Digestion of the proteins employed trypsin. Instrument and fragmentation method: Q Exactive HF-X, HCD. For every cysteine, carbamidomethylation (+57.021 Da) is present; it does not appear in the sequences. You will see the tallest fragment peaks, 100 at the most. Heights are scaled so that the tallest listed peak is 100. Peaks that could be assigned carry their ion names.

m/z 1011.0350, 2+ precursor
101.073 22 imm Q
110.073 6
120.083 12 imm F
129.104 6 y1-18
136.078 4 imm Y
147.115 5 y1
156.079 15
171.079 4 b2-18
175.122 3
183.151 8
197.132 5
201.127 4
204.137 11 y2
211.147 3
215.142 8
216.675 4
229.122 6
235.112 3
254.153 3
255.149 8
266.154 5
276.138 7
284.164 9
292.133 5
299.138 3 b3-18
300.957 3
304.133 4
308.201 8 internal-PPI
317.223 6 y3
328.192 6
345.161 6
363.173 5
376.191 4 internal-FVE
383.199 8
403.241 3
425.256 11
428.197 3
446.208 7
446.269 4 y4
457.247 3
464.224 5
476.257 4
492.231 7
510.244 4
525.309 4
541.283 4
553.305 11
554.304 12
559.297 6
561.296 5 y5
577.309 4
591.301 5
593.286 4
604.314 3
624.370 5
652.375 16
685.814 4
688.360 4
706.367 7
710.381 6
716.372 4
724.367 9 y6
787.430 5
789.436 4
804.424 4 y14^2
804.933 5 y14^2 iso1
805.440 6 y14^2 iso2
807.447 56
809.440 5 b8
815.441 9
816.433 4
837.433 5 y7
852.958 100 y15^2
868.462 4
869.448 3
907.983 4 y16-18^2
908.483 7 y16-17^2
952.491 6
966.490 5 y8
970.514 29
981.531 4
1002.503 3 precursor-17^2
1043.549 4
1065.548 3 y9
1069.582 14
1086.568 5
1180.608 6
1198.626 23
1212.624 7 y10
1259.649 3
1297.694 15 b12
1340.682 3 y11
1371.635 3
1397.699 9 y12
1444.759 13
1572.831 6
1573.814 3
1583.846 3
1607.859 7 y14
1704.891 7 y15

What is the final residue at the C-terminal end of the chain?
That is lysine (K).

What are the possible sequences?
TSQPPIGQFVELYDELGK
Reliability: probable, 90%
Other candidates: none

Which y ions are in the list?
y1, y2, y3, y4, y5, y6, y7, y8, y9, y10, y11, y12, y14 and y15.

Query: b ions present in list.
b8 and b12.